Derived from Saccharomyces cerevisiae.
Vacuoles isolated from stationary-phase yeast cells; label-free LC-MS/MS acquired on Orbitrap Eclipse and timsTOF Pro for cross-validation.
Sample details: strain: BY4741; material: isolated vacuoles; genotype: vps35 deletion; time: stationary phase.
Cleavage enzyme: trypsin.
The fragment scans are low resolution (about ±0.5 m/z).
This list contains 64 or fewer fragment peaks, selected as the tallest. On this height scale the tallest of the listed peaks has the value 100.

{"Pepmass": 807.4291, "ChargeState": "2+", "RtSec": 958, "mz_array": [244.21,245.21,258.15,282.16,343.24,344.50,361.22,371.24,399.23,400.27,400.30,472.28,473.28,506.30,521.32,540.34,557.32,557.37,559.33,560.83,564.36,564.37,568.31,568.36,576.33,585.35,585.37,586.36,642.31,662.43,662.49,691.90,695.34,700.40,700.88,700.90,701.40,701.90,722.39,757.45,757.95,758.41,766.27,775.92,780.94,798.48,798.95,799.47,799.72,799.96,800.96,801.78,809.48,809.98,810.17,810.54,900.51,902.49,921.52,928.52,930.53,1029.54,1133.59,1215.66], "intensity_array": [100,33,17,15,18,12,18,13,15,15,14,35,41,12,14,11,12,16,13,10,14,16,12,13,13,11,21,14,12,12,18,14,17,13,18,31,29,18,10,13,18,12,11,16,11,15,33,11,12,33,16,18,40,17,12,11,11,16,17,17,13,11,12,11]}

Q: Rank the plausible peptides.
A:
1) TLQELTHEVYGVPK | 99%

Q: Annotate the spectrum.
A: 244.21 (y2) | 400.27 (y4) | 662.49 (y6) | 928.52 (y8) | 1029.54 (y9) | 700.40 (y12^2+) | 472.28 (b4) | 585.37 (b5) | 568.36 (b5-NH3) | 557.37 (a5) | 343.24 (b3 or y3) | 798.48 (prec-H2O^2+)

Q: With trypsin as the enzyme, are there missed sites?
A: No site was missed.

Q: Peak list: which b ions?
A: b4 and b5.

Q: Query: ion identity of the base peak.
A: m/z: 244.21 | Ion: y2 | Description: the last 2 residues (PK), charge 1+

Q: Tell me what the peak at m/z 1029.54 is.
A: You are looking at y9 at m/z 1029.54, which corresponds to the last 9 residues (THEVYGVPK), charge 1+.